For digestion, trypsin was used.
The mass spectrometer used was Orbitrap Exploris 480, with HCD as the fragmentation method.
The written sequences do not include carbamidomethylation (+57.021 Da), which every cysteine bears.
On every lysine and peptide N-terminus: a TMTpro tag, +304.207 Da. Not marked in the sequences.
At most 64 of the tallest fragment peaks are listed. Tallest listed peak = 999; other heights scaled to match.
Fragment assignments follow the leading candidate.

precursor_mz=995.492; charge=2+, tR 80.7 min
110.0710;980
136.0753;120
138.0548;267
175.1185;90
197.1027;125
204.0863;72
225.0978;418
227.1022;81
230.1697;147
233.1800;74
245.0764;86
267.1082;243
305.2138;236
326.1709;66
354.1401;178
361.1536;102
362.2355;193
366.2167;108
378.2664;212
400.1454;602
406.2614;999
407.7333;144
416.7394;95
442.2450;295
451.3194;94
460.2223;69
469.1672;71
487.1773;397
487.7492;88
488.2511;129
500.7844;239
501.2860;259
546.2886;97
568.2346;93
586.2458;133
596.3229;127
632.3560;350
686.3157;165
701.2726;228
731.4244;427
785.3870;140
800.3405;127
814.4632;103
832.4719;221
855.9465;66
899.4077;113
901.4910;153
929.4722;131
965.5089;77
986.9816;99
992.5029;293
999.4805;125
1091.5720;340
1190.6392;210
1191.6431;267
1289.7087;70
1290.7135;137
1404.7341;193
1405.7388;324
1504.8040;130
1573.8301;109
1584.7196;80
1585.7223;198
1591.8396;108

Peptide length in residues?
It contains 15 residues.

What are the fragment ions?
400.15 [y3 +HED], 487.18 [y4 +S], 586.25 [y5 +V], 701.27 [y6 +D], 800.34 [y7 +V], 899.41 [y8 +V], 1584.72 [y14], 406.26 [b1 +T], 632.36 [b3 +PE], 731.42 [b4 +V], 832.47 [b5 +T], 992.50 [b6 +C], 1091.57 [b7 +V], 1190.64 [b8 +V], 1289.71 [b9 +V], 1404.73 [b10 +D], 245.08 [y2-H2O], 469.17 [y4-H2O], 568.23 [y5-H2O], 814.46 [b5-H2O], 378.27 [a1], 986.98 [prec-NH3^2+], 197.10 [SH-CO internal], 225.10 [SH internal], 227.10 [PE internal], 267.11 [HE internal], 326.17 [PEV internal], 354.14 [SHE internal], 361.15 [VTC internal], 460.22 [VTCV internal], 686.32 [PEVTCV internal], 110.07 [imm(H)], 305.21 [cleaved tag], 1191.64 [b8 13C], 1405.74 [b10 13C]

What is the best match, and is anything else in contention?
TPEVTCVVVDVSHED (confidence 99%)